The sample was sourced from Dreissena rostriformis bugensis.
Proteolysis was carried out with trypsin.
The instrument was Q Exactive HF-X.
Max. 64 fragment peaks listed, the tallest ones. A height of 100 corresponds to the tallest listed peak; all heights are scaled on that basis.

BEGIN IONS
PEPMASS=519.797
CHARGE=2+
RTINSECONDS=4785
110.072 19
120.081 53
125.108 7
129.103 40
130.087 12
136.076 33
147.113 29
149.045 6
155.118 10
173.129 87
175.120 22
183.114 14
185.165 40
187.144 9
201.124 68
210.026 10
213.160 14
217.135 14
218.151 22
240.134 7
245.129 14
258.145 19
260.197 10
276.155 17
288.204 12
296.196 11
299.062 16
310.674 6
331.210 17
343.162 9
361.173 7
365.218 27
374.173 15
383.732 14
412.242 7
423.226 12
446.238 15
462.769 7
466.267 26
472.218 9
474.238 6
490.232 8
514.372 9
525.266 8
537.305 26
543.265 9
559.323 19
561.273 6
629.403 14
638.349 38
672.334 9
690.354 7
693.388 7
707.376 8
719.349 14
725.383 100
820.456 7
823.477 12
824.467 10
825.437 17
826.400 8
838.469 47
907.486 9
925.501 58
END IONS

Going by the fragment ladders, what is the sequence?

Precursor m/z 519.797 at 2+ works out to 1037.579 Da neutral mass.

The y-ion series, read from the C-terminus, with a start of 19.018 (water plus a proton):
y1 147.113: +128.095 = K
y2 218.151: +71.038 = A
y3 365.218: +147.067 = F
y4 466.267: +101.049 = T
y5 537.305: +71.038 = A
y6 638.349: +101.044 = T
y7 725.383: +87.034 = S
y8 838.469: +113.086 = L/I
y9 925.501: +87.032 = S
Subtracting the last y ion from MH+: 113.09 = L/I

The matched peptide reads LSLSTATFAK and has a calculated mass of 1037.576 Da. Caveat: nothing in these steps tells L from I.

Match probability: 99%
Ions assigned:
725.38,y(7)
173.13,a(2)
201.12,b(2)
925.50,y(9)
120.08,immonium F
838.47,y(8)
129.10,y(1)-H2O
638.35,y(6)
147.11,y(1)
365.22,y(3)
537.31,y(5)
466.27,y(4)
218.15,y(2)
183.11,b(2)-H2O
130.09,y(1)-NH3
296.20,b(3)-H2O
907.49,y(9)-H2O
707.38,y(7)-H2O
820.46,y(8)-H2O
361.17,internal STAT
310.67,y(6)-H2O^2